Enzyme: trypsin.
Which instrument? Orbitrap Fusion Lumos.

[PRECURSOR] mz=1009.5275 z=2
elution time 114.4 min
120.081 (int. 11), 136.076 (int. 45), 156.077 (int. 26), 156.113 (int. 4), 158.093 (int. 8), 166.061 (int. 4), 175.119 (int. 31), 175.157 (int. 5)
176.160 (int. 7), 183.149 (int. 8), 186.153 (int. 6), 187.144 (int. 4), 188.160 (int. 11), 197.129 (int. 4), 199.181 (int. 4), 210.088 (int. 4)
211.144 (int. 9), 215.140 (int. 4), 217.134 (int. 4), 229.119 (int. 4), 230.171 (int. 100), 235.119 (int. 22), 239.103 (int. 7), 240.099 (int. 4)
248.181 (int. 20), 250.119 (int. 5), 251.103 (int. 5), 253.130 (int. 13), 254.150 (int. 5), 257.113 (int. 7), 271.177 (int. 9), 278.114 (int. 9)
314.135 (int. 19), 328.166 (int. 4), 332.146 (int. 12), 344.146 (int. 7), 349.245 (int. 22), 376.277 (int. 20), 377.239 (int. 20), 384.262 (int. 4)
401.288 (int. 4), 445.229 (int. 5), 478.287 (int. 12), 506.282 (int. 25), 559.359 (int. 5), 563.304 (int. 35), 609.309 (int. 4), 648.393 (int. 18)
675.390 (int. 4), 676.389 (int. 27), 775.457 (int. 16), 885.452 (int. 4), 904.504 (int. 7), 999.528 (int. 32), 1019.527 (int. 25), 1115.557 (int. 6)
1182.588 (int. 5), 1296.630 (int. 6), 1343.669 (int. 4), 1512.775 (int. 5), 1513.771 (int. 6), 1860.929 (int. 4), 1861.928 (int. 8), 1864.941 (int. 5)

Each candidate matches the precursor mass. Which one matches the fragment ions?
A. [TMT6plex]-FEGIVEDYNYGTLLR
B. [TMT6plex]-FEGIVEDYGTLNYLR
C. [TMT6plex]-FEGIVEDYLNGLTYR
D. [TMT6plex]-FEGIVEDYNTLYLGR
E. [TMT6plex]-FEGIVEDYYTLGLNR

Best fit: A
b and y ions with a match: 14 for A, 11 for B, 11 for C, 12 for D and 11 for E.

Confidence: 99%
Matched peaks:
120.081 → imm. F
136.076 → imm. Y
158.093 → y1-NH3
175.119 → y1
187.144 → int. TL-CO
197.129 → int. TL-H2O
215.140 → int. TL
229.119 → int. VE
230.171 → intact tag
250.119 → int. YN-CO
271.177 → y2-NH3
278.114 → int. YN
344.146 → int. VED
349.245 → a1
377.239 → b1
384.262 → y3-NH3
401.288 → y3
478.287 → a2
506.282 → b2
559.359 → y5
563.304 → b3
648.393 → a4
676.389 → b4
775.457 → b5
904.504 → b6
999.528 → y8
1019.527 → b7
1182.588 → b8
1296.630 → b9
1512.775 → y13
1513.771 → y13 M+1